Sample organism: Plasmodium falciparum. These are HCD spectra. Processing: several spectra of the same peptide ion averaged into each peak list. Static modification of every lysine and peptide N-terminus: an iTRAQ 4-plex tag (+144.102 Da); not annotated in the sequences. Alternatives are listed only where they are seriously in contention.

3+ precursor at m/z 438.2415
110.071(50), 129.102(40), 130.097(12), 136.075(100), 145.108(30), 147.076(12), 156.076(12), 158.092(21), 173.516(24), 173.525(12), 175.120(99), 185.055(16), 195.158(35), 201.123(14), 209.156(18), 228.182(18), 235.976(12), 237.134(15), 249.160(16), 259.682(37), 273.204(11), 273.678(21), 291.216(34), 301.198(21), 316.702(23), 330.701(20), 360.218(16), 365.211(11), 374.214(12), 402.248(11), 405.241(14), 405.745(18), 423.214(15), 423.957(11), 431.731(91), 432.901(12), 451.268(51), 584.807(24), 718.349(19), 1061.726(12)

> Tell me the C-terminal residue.
Arginine, symbol R.

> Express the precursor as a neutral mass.
A neutral mass of 1311.703 Da follows from (m/z − 1.00728) × 3.

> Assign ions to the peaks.
* 175.120 = y1
* 451.268 = y3
* 209.156 = b1 2+
* 273.678 = b2 2+
* 330.701 = b3 2+
* 374.214 = b4 2+
* 431.731 = b5 2+
* 158.092 = y1-NH3
* 365.211 = b4-H2O 2+
* 423.214 = b5-NH3 2+
* 136.075 = immonium Y
* 145.108 = cleaved tag

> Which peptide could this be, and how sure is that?
KENSDYIR
Estimated probability: 0.99